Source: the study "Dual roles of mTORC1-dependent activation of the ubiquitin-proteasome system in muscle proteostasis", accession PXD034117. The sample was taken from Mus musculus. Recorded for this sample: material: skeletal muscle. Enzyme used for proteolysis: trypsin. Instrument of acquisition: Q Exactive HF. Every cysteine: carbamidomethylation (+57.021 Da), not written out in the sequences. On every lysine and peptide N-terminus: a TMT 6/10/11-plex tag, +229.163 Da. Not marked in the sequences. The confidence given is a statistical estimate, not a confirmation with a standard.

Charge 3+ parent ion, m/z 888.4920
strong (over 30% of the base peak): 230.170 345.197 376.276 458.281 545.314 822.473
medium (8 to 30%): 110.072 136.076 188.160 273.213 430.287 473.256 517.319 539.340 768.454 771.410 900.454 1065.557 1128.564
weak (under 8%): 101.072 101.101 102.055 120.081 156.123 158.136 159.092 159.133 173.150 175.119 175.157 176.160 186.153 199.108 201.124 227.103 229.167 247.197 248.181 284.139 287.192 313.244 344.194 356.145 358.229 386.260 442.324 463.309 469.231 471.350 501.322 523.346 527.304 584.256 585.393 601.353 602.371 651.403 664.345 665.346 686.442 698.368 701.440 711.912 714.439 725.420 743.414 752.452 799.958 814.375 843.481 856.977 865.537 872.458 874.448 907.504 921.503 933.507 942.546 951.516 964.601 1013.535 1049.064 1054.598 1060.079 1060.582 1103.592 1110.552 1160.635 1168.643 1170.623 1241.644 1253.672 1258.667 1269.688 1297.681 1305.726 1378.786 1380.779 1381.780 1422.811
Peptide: DISPEEIDLKNEPWYK (99%)
PTMs: only the fixed ones
Chemical formula: C114[13C]12H194N23[15N]3O36
Monoisotopic mass: 2662.4463 Da
Mass error: +3.0 ppm
Intensity explained: 72%
Backbone bonds with an ion: 14 of 15
Protein: Sorbin and SH3 domain-containing protein 1 (Sorbs1, Q62417)
Species: Mus musculus
Precursor neutral mass: 2662.454 Da
Order not fixed by the main ion series: P4-E5
Peak identities: 376.276 y1; 539.340 y2; 725.420 y3; 822.473 y4; 951.516 y5; 1065.557 y6; 1422.811 y7; 711.912 y7^2; 768.454 y8^2; 1060.079 y13^2; 1103.592 y14^2; 345.197 b1; 458.281 b2; 545.314 b3; 771.410 b5; 900.454 b6; 1013.535 b7; 1128.564 b8; 1241.644 b9; 799.958 b10^2; 856.977 b11^2; 921.503 b12^2; 933.507 y5-18; 527.304 b3-18; 1110.552 b8-18; 430.287 a2; 517.319 a3; 743.414 a5; 872.458 a6; 199.108 int. PE-28; 201.124 int. IS; 227.103 int. PE; 284.139 int. PW; 356.145 int. PEE; 469.231 int. PEEI; 471.350 int. LK; 584.256 int. PEEID; 585.393 int. LKN; 601.353 int. KNE; 714.439 int. LKNE; 102.055 Imm-E; 136.076 Imm-Y; 159.092 Imm-W; 230.170 whole tag; 1060.582 y13^2 13C